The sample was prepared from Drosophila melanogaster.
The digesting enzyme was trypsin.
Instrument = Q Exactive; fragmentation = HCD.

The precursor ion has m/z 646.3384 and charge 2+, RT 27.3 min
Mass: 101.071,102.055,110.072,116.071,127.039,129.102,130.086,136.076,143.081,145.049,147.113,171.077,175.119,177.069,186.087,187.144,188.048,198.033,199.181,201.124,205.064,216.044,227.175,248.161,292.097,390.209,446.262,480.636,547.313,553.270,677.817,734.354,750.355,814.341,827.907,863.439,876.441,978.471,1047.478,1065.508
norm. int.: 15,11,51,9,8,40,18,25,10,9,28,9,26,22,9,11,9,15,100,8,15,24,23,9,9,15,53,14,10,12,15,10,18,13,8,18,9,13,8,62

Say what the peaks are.
  101.07 imm Q
  129.10 y1-H2O
  130.09 y1-NH3
  147.11 y1
  199.18 a2
  201.12 internal IS
  227.18 b2
  248.16 y2
  446.26 y4
  547.31 y5
  863.44 y8
  978.47 y9
  1065.51 y10

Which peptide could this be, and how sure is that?
* IISDSTQTPTTK (firm, 99%)

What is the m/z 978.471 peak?
For m/z 978.471, the assignment is y9: the last 9 residues (DSTQTPTTK), charge 1+.

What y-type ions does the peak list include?
y1, y2, y4, y5, y8, y9 and y10.

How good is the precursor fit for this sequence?
Compared with the calculated m/z (646.3406), the error amounts to -3.5 ppm.